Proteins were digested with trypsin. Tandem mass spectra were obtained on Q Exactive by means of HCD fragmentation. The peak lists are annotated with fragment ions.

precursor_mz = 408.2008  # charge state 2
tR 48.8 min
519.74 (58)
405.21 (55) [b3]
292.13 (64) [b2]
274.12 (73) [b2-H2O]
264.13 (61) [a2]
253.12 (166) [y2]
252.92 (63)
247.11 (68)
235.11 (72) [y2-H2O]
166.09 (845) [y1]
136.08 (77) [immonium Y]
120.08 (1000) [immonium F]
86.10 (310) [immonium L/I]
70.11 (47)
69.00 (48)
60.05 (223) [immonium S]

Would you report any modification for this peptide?
No modification to report.

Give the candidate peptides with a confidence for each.
QYLSASF
Chance of being right: 0.95

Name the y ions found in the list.
y1 and y2.